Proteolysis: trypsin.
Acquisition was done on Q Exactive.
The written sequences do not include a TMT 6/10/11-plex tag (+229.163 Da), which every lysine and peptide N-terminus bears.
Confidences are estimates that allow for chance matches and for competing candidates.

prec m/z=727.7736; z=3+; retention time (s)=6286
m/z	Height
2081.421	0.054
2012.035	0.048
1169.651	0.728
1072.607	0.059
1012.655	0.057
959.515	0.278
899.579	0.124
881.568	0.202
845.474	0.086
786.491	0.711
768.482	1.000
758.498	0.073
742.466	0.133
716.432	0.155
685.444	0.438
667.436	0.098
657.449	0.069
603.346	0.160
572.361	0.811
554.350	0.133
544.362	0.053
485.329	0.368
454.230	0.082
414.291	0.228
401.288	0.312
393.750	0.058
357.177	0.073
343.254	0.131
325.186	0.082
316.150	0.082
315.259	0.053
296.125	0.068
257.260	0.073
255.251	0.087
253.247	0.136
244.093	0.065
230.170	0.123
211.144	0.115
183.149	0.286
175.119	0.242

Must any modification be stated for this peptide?
No reportable modification.

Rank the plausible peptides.
LAASLTLLPLNELSDLIR
Confidence: 0.99
Other possibilities: none

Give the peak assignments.
175.119 -> y1; 183.149 -> internal-LP-CO; 211.144 -> internal-LP; 230.170 -> whole tag; 244.093 -> internal-NE; 315.259 -> a1; 316.150 -> internal-LSD; 325.186 -> internal-PLN; 343.254 -> b1; 357.177 -> internal-LNE; 401.288 -> y3; 414.291 -> b2; 454.230 -> internal-PLNE; 485.329 -> b3; 544.362 -> a4; 554.350 -> b4-H2O; 572.361 -> b4; 603.346 -> y5; 657.449 -> a5; 667.436 -> b5-H2O; 685.444 -> b5; 716.432 -> y6; 758.498 -> a6; 768.482 -> b6-H2O; 786.491 -> b6; 845.474 -> y7; 881.568 -> b7-H2O; 899.579 -> b7; 959.515 -> y8; 1012.655 -> b8; 1072.607 -> y9; 1169.651 -> y10

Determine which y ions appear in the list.
y1, y3, y5, y6, y7, y8, y9 and y10.